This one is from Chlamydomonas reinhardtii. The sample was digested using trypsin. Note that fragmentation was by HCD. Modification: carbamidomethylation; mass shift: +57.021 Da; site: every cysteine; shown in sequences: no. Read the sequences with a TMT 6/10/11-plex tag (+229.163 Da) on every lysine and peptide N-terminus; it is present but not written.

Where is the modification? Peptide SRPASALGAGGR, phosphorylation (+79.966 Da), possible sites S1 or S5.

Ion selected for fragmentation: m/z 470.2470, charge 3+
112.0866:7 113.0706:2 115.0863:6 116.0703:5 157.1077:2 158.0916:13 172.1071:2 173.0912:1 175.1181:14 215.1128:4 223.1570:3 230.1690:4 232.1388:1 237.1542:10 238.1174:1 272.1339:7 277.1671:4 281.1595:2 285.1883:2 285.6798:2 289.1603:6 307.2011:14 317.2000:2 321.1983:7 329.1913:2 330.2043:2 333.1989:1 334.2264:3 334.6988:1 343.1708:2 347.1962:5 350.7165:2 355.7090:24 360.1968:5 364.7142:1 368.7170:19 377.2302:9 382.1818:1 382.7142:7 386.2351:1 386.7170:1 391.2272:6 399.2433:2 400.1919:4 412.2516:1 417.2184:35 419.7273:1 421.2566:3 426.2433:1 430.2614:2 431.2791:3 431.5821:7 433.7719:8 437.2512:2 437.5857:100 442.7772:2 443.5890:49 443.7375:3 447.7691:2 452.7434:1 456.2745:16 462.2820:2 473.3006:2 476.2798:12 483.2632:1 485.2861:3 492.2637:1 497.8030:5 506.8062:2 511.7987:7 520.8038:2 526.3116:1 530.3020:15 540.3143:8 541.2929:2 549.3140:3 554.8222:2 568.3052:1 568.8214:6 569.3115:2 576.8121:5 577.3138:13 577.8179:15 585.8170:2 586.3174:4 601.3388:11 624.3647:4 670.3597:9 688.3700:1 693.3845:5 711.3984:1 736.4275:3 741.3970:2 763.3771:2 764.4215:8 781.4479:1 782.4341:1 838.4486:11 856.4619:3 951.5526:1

S5, not S1, is consistent with b2 2+ at 237.1542, b4 2+ at 321.1983 and b2 at 473.3006. The modification is placed on S5, which gives SRPAS[Phospho]ALGAGGR.

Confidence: very high, 99%
Explained peaks: 175.1181 = y1, 232.1388 = y2, 289.1603 = y3, 360.1968 = y4, 417.2184 = y5, 530.3020 = y6, 601.3388 = y7, 317.2000 = b1, 473.3006 = b2, 237.1542 = b2 2+, 285.6798 = b3 2+, 321.1983 = b4 2+, 157.1077 = y1-H2O, 158.0916 = y1-NH3, 215.1128 = y2-NH3, 272.1339 = y3-NH3, 343.1708 = y4-NH3, 400.1919 = y5-NH3, 670.3597 = y8-H3PO4, 741.3970 = y9-H3PO4, 838.4486 = y10-H3PO4, 419.7273 = y10-H3PO4 2+, 456.2745 = b2-NH3, 277.1671 = b3-NH3 2+, 624.3647 = b4-NH3, 355.7090 = b5-H3PO4 2+, 781.4479 = b6-H3PO4, 391.2272 = b6-H3PO4 2+, 447.7691 = b7-H3PO4 2+, 951.5526 = b8-H3PO4, 476.2798 = b8-H3PO4 2+, 511.7987 = b9-H3PO4 2+, 540.3143 = b10-H3PO4 2+, 568.8214 = b11-H3PO4 2+, 437.5857 = precursor-H3PO4 3+, 112.0866 = imm R-NH3, 230.1690 = intact tag